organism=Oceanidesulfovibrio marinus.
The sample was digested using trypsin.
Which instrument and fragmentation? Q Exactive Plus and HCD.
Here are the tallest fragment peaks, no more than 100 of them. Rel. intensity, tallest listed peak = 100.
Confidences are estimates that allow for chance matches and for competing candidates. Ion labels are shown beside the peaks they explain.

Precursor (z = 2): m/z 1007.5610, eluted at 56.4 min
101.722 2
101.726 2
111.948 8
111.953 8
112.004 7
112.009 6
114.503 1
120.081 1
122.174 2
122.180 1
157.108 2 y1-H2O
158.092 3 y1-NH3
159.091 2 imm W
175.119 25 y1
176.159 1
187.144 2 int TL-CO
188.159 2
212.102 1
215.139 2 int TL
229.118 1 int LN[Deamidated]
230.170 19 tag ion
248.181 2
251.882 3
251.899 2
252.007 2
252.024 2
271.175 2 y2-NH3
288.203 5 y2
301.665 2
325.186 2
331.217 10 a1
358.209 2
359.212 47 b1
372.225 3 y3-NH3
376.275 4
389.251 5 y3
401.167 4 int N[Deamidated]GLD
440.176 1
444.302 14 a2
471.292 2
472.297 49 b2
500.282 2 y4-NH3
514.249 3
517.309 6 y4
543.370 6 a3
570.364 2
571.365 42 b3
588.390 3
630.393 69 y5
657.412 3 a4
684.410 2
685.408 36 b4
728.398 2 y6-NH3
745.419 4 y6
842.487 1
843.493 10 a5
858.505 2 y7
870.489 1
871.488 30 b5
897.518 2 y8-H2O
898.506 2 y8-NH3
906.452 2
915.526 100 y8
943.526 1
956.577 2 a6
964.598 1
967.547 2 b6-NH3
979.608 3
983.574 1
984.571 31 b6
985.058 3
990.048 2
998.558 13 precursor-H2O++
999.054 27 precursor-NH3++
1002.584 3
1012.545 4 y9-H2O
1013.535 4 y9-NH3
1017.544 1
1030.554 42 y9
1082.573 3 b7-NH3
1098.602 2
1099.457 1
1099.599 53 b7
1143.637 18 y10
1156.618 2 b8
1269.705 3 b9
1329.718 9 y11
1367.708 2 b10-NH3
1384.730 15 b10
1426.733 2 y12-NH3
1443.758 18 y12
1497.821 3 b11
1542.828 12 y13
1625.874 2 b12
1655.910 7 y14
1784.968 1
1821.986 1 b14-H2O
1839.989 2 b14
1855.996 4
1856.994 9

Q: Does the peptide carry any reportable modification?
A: Yes, the following: a TMT 6/10/11-plex tag on the N-terminus and deamidation on N7.

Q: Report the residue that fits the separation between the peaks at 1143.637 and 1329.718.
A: The step is 186.081; tryptophan (W) has residue mass 186.079 and matches it.

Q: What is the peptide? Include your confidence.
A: [TMT6plex]-EIVNWLN[Deamidated]GLDIQTLR [near certain, 99%]

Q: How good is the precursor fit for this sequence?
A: Since the calculated m/z is 1007.5622, the error works out to -1.2 ppm.

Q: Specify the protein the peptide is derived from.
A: Aminopeptidase (DQK91_10095, A0A6P1ZL25), residues 192 to 206.

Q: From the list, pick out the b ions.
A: b1, b2, b3, b4, b5, b6, b7, b8, b9, b10, b11, b12 and b14.